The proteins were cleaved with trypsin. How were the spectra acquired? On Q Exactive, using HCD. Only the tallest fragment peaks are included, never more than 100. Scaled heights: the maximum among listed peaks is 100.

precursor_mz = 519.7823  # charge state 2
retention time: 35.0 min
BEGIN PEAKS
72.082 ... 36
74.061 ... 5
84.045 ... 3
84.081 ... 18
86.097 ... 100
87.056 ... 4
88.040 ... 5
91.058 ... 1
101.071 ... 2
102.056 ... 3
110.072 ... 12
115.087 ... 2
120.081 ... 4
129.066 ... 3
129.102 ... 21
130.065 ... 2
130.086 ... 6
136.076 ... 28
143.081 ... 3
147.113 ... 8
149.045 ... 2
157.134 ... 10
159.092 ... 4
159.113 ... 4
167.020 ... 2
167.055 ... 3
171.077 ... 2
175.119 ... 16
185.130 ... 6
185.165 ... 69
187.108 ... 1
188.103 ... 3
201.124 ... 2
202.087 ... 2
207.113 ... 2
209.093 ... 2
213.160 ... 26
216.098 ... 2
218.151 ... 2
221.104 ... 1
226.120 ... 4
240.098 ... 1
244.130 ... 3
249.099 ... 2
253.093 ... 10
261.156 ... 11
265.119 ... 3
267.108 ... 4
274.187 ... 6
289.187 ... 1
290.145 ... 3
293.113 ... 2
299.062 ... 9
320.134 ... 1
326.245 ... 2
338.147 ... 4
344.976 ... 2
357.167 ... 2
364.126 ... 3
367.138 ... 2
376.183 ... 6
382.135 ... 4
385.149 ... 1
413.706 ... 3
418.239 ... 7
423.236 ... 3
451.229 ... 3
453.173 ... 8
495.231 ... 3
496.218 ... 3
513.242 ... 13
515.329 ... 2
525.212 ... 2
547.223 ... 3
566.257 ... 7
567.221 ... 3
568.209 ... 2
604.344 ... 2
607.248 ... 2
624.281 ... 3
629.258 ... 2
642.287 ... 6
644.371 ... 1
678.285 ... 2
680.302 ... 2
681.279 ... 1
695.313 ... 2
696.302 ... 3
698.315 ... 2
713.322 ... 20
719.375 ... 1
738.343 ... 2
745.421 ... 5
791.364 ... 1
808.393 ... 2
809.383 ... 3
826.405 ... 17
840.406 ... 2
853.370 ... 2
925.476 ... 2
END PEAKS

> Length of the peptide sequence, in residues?
9 residues long.

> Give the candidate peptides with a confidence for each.
LVIAEHDNK
Conf.: 0.99

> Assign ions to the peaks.
72.082 → V immonium
84.045 → E-H2O immonium
84.081 → K-NH3 immonium
86.097 → L/I immonium
87.056 → N immonium
88.040 → D immonium
102.056 → E immonium
110.072 → H immonium
129.102 → y1-H2O+
130.086 → y1-NH3+
147.113 → y1+
157.134 → IA-CO internal
185.130 → IA internal
185.165 → a2+
213.160 → b2+
244.130 → y2-NH3+
249.099 → EH-H2O internal
253.093 → HD internal
261.156 → y2+
267.108 → EH internal
320.134 → AEH-H2O internal
326.245 → b3+
338.147 → AEH internal
357.167 → y6++
364.126 → EHD-H2O internal
367.138 → HDN internal
376.183 → y3+
382.135 → EHD internal
413.706 → y7++
451.229 → IAEH internal
453.173 → AEHD internal
495.231 → y4-H2O+
496.218 → y4-NH3+
513.242 → y4+
624.281 → y5-H2O+
642.287 → y5+
695.313 → y6-H2O+
696.302 → y6-NH3+
713.322 → y6+
808.393 → y7-H2O+
809.383 → y7-NH3+
826.405 → y7+
925.476 → y8+